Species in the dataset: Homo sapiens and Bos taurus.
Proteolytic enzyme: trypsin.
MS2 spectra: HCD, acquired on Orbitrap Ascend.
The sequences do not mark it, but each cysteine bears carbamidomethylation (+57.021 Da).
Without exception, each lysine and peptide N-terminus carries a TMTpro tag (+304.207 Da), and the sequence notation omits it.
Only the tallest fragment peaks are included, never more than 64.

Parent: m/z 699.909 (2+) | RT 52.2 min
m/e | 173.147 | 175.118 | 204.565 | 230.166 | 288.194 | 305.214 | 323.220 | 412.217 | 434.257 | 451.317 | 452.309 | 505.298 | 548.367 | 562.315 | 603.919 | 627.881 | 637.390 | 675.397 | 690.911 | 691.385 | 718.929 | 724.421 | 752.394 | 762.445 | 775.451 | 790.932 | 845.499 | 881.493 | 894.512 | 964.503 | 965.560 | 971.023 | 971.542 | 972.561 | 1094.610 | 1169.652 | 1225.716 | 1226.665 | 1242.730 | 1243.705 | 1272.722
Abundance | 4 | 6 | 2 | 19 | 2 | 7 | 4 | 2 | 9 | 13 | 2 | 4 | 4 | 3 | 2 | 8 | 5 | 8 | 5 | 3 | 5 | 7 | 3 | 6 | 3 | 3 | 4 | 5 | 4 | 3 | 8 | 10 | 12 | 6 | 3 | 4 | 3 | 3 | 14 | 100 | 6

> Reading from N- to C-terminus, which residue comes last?
Lysine, K.

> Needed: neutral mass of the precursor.
The neutral mass is 1397.803 Da, from (m/z − 1.00728) × 2.

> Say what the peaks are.
451.317 y1+ | 637.390 y2+ | 724.421 y3+ | 965.560 y6+ | 434.257 b1+ | 505.298 b2+ | 562.315 b3+ | 675.397 b4+ | 762.445 b5+ | 690.911 p-H2O++ | 305.214 whole tag

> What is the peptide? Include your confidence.
#1 EAGLSWK: firm, 99%

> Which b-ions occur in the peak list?
b1, b2, b3, b4 and b5.